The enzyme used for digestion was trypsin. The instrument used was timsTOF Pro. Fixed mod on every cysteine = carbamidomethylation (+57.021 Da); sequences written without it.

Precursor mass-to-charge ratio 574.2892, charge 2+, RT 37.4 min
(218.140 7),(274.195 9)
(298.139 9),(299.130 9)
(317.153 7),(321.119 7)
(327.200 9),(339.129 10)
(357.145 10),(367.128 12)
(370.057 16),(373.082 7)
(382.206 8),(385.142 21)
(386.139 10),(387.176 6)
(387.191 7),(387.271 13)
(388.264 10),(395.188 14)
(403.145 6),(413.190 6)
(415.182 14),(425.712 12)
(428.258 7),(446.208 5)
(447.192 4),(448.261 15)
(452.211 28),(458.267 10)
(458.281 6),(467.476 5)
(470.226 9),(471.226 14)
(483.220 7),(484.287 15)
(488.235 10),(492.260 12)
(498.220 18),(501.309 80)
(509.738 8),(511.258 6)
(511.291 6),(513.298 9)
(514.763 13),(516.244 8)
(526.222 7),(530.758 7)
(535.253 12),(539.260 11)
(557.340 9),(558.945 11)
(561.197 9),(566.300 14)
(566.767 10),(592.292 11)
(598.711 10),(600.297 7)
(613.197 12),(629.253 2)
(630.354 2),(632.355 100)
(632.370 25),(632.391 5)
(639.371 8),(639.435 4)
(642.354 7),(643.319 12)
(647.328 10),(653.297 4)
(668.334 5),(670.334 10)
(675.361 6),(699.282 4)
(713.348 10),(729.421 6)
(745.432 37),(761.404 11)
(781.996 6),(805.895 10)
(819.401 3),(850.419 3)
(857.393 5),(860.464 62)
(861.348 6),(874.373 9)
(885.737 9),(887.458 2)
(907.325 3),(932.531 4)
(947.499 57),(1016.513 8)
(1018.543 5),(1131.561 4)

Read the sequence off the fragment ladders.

Since the precursor at m/z 574.2892 has charge 2+, its neutral mass is 1146.564 Da.

y ladder, starting at 19.018 for water plus a proton, read from the C-terminus:
y? 387.271: +368.253 = an unread stretch
y? 501.309: +114.038 = N
y? 632.355: +131.046 = M
y? 745.432: +113.077 = L/I
y? 860.464: +115.032 = D
y? 947.499: +87.035 = S
y? 1018.543: +71.044 = A
Taking the last y ion from MH+ leaves 129.03 = E

Sequence with mass gaps: EASDLMN[gap 368.253]. Each L may be isoleucine.

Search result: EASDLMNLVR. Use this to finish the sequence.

The gap of 368.253 is LVR, calculated 368.254.
Calculated mass 1146.570 Da; observed 1146.564 Da.

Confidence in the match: secure
Marked peaks:
  632.355 y5
  501.309 y4
  860.464 y7
  947.499 y8
  745.432 y6
  385.142 b4-18
  498.220 b5-18
  484.287 y4-17
  387.271 y3
  327.200 internal NLV
  403.145 b4
  1018.543 y9
  447.192 internal SDLM
  629.253 b6-18